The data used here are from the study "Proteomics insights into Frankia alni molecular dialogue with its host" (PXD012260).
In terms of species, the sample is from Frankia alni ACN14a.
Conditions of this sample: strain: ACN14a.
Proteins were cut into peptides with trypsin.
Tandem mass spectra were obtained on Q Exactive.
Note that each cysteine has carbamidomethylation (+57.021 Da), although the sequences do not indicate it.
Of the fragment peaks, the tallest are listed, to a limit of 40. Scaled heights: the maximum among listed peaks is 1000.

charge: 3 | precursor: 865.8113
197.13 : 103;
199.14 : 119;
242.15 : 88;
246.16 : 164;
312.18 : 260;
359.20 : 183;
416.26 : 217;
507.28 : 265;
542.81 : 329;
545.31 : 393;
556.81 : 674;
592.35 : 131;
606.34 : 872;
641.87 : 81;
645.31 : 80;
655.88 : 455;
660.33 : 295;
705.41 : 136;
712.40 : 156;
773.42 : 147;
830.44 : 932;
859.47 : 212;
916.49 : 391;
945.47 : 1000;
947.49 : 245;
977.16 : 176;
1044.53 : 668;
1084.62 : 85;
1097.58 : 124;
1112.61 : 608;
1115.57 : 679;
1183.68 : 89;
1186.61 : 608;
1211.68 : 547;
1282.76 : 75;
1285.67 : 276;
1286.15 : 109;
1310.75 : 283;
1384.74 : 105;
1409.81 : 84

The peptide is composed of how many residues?
25 amino acid residues.

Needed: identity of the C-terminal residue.
The residue is arginine (R).

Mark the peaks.
246.16 y2 | 416.26 y4 | 545.31 y5 | 660.33 y6 | 773.42 y7 | 830.44 y8 | 945.47 y9 | 1044.53 y10 | 1115.57 y11 | 1186.61 y12 | 1285.67 y13 | 1384.74 y14 | 199.14 b2 | 712.40 b6 | 859.47 b7 | 916.49 b8 | 507.28 b9(2+) | 1112.61 b10 | 556.81 b10(2+) | 1211.68 b11 | 606.34 b11(2+) | 1310.75 b12 | 655.88 b12(2+) | 1409.81 b13 | 705.41 b13(2+) | 1084.62 a10 | 1183.68 a11 | 1282.76 a12 | 197.13 PV internal | 242.15 VAA internal

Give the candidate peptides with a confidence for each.
VVREEVFGPVVVVAAVDGLDEGLAR
Reliability: near certain

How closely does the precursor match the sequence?
theoretical_mz=865.8095; error=+2.0 ppm.

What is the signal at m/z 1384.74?
m/z 1384.74: y14, the last 14 residues (VVAAVDGLDEGLAR), charge 1+.

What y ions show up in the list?
y2, y4, y5, y6, y7, y8, y9, y10, y11, y12, y13 and y14.

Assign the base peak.
Identity of m/z 945.47: y9 - the last 9 residues (DGLDEGLAR), charge 1+.